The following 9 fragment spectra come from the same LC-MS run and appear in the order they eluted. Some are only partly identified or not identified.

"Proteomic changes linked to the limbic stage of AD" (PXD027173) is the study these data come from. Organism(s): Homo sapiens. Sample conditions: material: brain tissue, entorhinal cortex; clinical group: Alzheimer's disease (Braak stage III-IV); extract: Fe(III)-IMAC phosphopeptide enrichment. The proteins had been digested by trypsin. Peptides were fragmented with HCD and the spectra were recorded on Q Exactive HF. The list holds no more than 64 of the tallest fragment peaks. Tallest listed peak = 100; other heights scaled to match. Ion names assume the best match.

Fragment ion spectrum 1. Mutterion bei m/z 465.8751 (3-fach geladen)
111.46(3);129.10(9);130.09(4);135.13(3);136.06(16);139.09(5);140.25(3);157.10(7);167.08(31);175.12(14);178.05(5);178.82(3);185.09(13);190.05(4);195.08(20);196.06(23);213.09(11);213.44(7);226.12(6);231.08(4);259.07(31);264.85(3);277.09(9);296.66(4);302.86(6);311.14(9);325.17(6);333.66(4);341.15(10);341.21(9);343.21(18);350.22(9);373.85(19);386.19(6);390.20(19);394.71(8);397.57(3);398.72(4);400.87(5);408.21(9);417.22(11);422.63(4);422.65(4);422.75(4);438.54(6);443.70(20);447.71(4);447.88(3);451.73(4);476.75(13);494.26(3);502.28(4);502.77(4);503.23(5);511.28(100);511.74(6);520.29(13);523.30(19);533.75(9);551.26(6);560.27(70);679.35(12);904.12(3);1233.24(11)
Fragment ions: 175.12 y1; 213.09 b2-CH4SO; 226.12 internal PQ; 259.07 b2-H2O; 277.09 b2; 333.66 y5 2+; 341.15 internal PQD; 341.21 y6-H3PO4 2+; 343.21 y3; 373.85 y9 3+; 390.20 y6 2+; 398.72 y7-H3PO4 2+; 447.71 y7 2+; 503.23 y8-NH3 2+; 511.28 y9-H3PO4 2+; 511.74 y8 2+; 551.26 y9-H2O 2+; 560.27 y9 2+
Hits:
1. EM[Oxidation]PQDLRS[Phospho]PAR (99%)

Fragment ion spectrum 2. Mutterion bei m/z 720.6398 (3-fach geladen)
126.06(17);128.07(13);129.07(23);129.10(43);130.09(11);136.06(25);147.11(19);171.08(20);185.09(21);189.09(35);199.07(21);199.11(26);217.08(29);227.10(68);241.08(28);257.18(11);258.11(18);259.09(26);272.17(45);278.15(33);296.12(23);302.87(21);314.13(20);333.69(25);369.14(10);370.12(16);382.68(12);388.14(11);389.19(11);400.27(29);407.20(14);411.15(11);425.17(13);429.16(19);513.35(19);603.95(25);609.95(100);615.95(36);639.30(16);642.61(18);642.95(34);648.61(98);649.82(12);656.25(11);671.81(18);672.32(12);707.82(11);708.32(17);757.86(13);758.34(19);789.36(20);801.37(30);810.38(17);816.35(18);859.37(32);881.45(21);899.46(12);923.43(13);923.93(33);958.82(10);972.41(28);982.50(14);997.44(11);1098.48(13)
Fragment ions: 189.09 a2; 199.07 b2-H2O; 217.08 b2; 257.18 y4 2+; 272.17 y2; 296.12 b3-H2O; 314.13 b3; 400.27 y3; 425.17 b4-H2O; 429.16 internal PESD; 513.35 y4; 648.61 y18 3+; 707.82 y13 2+; 708.32 y13 2+ M+1; 758.34 y14 2+; 810.38 y16-H3PO4 2+; 859.37 y16 2+; 899.46 y8-H3PO4; 923.43 y18-H3PO4 2+; 972.41 y18 2+; 997.44 y8; 1098.48 y9
Hits:
1. ESPESDTGSATTSS[Phospho]DDIKPR (55%)
2. ESPESDTGSATTS[Phospho]SDDIKPR (45%)
The fragments leave the site open.

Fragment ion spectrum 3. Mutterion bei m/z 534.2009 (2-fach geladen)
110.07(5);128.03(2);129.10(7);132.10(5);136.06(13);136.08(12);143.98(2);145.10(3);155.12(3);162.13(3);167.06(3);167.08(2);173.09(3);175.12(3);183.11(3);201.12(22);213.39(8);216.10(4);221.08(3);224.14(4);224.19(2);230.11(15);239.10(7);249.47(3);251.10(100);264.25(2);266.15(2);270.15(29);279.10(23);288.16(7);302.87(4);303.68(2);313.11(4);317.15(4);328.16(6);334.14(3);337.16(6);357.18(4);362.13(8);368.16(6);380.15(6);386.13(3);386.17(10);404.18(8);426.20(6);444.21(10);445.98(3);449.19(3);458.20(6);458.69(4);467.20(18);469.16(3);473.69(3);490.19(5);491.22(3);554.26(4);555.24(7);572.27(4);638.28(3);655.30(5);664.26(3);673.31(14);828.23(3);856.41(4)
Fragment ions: 132.10 y1; 136.08 imm(Y); 201.12 y2-H3PO4; 216.10 internal QS; 230.11 internal TQ; 251.10 a2; 279.10 b2; 288.16 y3-H3PO4; 317.15 internal TQS; 362.13 b3-H2O; 380.15 b3; 386.13 y3; 404.18 internal TQSS; 490.19 b4-H2O; 664.26 b6-H2O
Hits:
1. DYTQSSSS[Phospho]L (60%)
2. DYTQSSS[Phospho]SL (35%)
The fragments leave the site open.

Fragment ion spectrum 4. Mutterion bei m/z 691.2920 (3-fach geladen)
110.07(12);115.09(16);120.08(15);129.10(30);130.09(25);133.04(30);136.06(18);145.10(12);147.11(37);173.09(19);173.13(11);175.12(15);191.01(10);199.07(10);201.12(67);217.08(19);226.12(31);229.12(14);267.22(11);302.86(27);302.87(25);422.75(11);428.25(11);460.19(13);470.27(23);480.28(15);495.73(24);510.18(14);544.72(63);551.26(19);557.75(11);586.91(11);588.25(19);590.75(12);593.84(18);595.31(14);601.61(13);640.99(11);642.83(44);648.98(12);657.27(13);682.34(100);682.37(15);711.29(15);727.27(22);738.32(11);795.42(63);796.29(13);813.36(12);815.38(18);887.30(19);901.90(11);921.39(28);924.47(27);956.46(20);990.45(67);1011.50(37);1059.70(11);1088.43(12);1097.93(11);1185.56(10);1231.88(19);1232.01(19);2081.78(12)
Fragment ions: 120.08 imm(F); 129.10 y1-H2O; 130.09 y1-NH3; 133.04 imm(C(cam)); 147.11 y1; 480.28 y4; 595.31 y5; 682.34 y6; 727.27 b7; 795.42 y7; 887.30 b8; 924.47 y8; 1011.50 y9; 1185.56 y11
Hits:
1. KS[Phospho]SDASAC[Carbamidomethyl]SSSEISDSFVK (40%)
2. KSS[Phospho]DASAC[Carbamidomethyl]SSSEISDSFVK (30%)
3. KSSDAS[Phospho]AC[Carbamidomethyl]SSSEISDSFVK (25%)
The fragments leave the site open.

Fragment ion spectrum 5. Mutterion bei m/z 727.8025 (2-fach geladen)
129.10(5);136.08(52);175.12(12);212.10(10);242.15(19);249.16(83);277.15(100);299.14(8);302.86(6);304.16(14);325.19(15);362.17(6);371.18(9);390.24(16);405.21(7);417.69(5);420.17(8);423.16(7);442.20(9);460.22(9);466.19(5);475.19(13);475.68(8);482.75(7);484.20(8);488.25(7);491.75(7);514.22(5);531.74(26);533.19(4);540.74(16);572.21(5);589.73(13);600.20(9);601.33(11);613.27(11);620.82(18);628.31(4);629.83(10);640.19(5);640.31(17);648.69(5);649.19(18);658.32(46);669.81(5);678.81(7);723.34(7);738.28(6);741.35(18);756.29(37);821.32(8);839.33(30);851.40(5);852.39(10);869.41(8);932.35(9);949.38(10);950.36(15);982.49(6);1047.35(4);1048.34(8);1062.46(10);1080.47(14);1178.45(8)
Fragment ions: 136.08 imm(Y); 175.12 y1; 242.15 internal LQ; 249.16 a2; 277.15 b2; 304.16 y2; 390.24 b3; 405.21 internal YLQ; 420.17 y7-H3PO4 2+; 423.16 internal LQT[Phospho]; 460.22 y4-H3PO4; 484.20 y8-H3PO4 2+; 533.19 y8 2+; 540.74 y9-H3PO4 2+; 589.73 y9 2+; 601.33 b5-H3PO4; 658.32 y6-H3PO4; 678.81 prec-H3PO4 2+; 738.28 y6-H2O; 756.29 y6; 839.33 y7-H3PO4; 1047.35 y8-H2O; 1048.34 y8-NH3; 1080.47 y9-H3PO4; 1178.45 y9
Hits:
1. LYLQT[Phospho]PTSS[Phospho]ER (65%)
2. LYLQT[Phospho]PTS[Phospho]SER (35%)
The fragments leave the site open.

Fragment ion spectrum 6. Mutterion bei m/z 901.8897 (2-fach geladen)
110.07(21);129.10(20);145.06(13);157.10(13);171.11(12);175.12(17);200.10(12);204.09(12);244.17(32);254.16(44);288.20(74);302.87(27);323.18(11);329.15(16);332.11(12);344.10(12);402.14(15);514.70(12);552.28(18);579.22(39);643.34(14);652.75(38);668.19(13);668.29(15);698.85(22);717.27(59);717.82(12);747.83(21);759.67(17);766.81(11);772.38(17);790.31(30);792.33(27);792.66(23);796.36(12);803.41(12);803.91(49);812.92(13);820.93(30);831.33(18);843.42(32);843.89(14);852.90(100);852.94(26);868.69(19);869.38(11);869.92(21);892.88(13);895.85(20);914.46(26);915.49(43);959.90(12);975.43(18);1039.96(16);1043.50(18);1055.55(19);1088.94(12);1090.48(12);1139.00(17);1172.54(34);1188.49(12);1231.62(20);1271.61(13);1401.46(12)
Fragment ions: 175.12 y1; 200.10 internal GAA; 288.20 y2; 552.28 b7-H3PO4; 579.22 b6; 643.34 y6-NH3; 747.83 y16-H3PO4 2+; 790.31 b9-H3PO4; 796.36 y17-H3PO4 2+; 852.90 prec-H3PO4 2+; 892.88 prec-H2O 2+; 915.49 y9; 1055.55 y11-H3PO4
Hits:
1. LPSGS[Phospho]GAAS[Phospho]PTGSAVDIR (55%)
2. LPS[Phospho]GSGAAS[Phospho]PTGSAVDIR (30%)
The fragments leave the site open.

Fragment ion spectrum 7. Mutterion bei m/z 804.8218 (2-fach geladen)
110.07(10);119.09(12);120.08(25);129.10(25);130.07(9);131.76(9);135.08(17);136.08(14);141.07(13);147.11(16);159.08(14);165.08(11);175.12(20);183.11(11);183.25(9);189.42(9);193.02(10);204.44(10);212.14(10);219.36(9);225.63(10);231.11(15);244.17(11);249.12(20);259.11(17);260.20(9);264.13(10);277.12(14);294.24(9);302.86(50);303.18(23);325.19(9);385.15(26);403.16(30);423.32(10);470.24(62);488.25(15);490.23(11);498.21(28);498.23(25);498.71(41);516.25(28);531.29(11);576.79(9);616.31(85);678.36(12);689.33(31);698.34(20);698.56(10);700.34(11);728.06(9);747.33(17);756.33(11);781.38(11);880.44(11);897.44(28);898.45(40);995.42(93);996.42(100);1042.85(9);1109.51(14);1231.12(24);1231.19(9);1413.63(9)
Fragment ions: 120.08 imm(F); 175.12 y1; 249.12 a2; 259.11 b2-H2O; 277.12 b2; 303.18 y2; 403.16 b4-H3PO4; 498.21 y8 2+; 516.25 b5-H3PO4; 616.31 y5; 897.44 y8-H3PO4; 995.42 y8; 996.42 y8 M+1
Hits:
1. EFGS[Phospho]LPTT[Phospho]PSEQR (80%)
2. EFGS[Phospho]LPT[Phospho]TPSEQR (20%)
The fragments leave the site open.

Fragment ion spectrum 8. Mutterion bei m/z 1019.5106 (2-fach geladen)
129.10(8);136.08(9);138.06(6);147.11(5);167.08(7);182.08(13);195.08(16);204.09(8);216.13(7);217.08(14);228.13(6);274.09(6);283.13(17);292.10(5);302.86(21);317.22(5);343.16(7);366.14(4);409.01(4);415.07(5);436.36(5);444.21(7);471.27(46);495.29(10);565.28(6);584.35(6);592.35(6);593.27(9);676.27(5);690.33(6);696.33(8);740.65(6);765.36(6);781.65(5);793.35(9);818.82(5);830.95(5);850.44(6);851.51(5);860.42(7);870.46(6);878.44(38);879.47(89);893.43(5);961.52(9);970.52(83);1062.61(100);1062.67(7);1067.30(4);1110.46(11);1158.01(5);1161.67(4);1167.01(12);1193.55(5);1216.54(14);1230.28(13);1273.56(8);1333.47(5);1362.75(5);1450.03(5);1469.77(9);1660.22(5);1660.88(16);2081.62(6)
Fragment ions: 471.27 y5; 584.35 y6; 676.27 b7; 830.95 y20 2+; 851.51 y9; 870.46 y21-H2O 2+; 878.44 b11-H3PO4; 879.47 y21 2+; 970.52 prec-H3PO4 2+; 1062.61 y12; 1161.67 y13; 1362.75 y16; 1469.77 b18-H3PO4; 1660.88 y20
Hits:
1. LS[Phospho]PPGGSGSGVPGGGPLLPAAGR (90%)

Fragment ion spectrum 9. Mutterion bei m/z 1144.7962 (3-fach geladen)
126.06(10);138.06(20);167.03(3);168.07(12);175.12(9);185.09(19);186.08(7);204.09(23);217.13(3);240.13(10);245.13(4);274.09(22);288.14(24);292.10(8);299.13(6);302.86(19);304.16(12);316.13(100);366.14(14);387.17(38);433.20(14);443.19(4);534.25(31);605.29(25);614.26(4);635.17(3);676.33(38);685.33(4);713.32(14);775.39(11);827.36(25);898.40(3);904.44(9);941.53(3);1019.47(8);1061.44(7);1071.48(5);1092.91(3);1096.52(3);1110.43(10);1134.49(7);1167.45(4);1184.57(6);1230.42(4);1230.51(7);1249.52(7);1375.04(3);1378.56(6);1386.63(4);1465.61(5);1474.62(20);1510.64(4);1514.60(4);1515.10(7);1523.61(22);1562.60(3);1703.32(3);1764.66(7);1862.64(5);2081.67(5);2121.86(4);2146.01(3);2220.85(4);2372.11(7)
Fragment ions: 175.12 y1; 185.09 b2; 217.13 internal PF-CO; 245.13 internal PF; 288.14 a3; 299.13 internal PGGS; 304.16 y2; 316.13 b3; 387.17 b4; 433.20 y3; 443.19 internal PGGSGS; 534.25 y4; 605.29 y5; 676.33 y6; 775.39 y7; 904.44 y8; 1019.47 y9; 1061.44 y19-H3PO4 2+; 1110.43 y19 2+; 1134.49 y10; 1167.45 y20 2+; 1249.52 y11; 1378.56 y12; 1474.62 y30-H3PO4 2+; 1514.60 y30-H2O 2+; 1515.10 y30-NH3 2+; 1523.61 y30 2+; 1562.60 y14-H3PO4; 1764.66 y16-H3PO4; 1862.64 y16; 2121.86 y19-H3PO4
Hits:
1. [Acetyl]-AAMAPGGSGSGGGVNPFLSDS[Phospho]DEDDDEVAATEER (75%)
2. [Acetyl]-AAMAPGGSGSGGGVNPFLS[Phospho]DSDEDDDEVAATEER (20%)
The fragments leave the site open.